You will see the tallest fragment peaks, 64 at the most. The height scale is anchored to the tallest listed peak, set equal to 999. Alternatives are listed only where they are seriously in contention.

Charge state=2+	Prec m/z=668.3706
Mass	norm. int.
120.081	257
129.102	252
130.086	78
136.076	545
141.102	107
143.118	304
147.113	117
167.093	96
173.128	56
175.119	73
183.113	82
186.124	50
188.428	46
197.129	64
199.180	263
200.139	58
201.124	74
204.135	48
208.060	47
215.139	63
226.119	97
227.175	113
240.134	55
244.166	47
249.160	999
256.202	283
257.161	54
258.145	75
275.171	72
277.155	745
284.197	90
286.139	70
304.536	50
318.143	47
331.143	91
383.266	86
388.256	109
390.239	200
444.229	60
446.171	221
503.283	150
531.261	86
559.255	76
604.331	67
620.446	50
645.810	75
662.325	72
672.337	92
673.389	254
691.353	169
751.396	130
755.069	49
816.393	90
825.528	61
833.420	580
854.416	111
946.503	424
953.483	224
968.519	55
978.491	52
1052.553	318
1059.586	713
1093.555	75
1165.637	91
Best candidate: YILIC[Carbamidomethyl]GLDIQK (0.99)
Mods: carbamidomethylation on C5
Chemical formula: C61H102N14O17S
Theoretical neutral mass: 1334.7268 Da
Share of listed intensity explained: 61%
Bond coverage: 8 of 10
Marked peaks: y1-H2O 129.102, y1-NH3 130.086, immonium Y 136.076, y1 147.113, int(IL-CO) 199.180, int(IL) 227.175, a2 249.160, y2-H2O 257.161, y2-NH3 258.145, y2 275.171, b2 277.155, int(GLD) 286.139, int(IC[Carbamidomethyl]G) 331.143, y3 388.256, b3 390.239, int(LIC[Carbamidomethyl]G) 444.229, int(C[Carbamidomethyl]GLD) 446.171, y4 503.283, y6 673.389, y7-NH3 816.393, y7 833.420, y8 946.503, y9 1059.586

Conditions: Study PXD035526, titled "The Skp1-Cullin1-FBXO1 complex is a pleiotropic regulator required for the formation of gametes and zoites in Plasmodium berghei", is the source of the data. Biological source: Plasmodium berghei anka. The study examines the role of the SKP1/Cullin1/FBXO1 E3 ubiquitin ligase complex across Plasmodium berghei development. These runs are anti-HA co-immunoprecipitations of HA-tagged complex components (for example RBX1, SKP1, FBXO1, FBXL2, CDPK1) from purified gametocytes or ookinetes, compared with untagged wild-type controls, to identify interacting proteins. Sample details: strain: ANKA; extract: anti-HA co-immunoprecipitation.